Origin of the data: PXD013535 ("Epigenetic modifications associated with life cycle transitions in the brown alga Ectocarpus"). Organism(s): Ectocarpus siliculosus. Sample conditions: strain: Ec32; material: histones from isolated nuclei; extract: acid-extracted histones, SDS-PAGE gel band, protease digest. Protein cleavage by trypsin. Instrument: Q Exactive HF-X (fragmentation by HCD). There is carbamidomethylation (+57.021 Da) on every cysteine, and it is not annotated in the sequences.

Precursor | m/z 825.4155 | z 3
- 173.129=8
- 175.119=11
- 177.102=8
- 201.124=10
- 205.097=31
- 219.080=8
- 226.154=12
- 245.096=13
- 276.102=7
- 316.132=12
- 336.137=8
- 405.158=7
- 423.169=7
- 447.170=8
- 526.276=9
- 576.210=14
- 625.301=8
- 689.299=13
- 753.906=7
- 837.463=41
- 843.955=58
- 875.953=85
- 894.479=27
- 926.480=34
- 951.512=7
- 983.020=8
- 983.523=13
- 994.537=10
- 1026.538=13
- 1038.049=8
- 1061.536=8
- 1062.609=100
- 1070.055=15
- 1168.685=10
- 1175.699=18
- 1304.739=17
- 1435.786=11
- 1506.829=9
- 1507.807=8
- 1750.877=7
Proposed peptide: FGMSSLTPM[+15.9949]AMELPKPTIFFGR (0.98)
Modifications: oxidation on M9
Elemental formula: C113H176N26O30S3
Precursor mass error: +1.6 ppm
Share of listed intensity explained: 93%
Backbone bonds with an ion: 14 of 21
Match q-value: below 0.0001
From protein: ATP-dependent zinc metalloprotease FtsH (ftsH, D1J722)
Protein's organism: Ectocarpus siliculosus
Order not shown by the fragments: F1-G2, P8-M9, P14-K15, P16-I18, F19-G21
Fragment ions: {"internal-SL-28": 173.129, "y1": 175.119, "a2": 177.102, "internal-SL": 201.124, "b2": 205.097, "internal-MS": 219.080, "internal-PK": 226.154, "internal-PM[+15.9949]": 245.096, "internal-GMS": 276.102, "internal-PM[+15.9949]A": 316.132, "b3": 336.137, "b4-18": 405.158, "b4": 423.169, "internal-PM[+15.9949]AM": 447.170, "y4": 526.276, "internal-PM[+15.9949]AMEL": 689.299, "y13(2+)": 753.906, "y7": 837.463, "y15-64(2+)": 843.955, "y15(2+)": 875.953, "y16-64(2+)": 894.479, "y16(2+)": 926.480, "y17(2+)": 983.020, "y17(2+) isotope": 983.523, "y18-64(2+)": 994.537, "y18(2+)": 1026.538, "y19-64(2+)": 1038.049, "y19-17(2+)": 1061.536, "y9": 1062.609, "y19(2+)": 1070.055, "y10": 1175.699, "y11": 1304.739, "y12": 1435.786, "y13": 1506.829}